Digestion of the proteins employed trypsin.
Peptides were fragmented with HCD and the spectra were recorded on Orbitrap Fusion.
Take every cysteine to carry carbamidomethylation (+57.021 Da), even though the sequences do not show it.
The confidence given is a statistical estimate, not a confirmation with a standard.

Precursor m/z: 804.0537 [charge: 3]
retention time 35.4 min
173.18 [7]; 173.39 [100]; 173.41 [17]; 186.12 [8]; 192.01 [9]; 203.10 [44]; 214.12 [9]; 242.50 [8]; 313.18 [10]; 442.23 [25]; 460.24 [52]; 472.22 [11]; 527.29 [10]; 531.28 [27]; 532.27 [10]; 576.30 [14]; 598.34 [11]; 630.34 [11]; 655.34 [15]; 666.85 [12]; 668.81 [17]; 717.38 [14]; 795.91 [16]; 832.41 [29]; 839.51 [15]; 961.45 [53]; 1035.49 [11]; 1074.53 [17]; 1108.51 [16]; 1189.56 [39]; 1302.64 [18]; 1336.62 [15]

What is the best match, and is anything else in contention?
ARDIAADM[+15.9949]TFLDLEDSVAPSEK
Conf.: 99%
Competing matches: none

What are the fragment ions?
- y(4)-H2O, 442.23
- y(4), 460.24
- b(9)-H2O++, 472.22
- b(5), 527.29
- y(5), 531.28
- b(6), 598.34
- y(6), 630.34
- b(12)++, 668.81
- y(7), 717.38
- y(8), 832.41
- b(9), 961.45
- y(10), 1074.53
- b(10), 1108.51
- y(11), 1189.56
- y(12), 1302.64
- b(12), 1336.62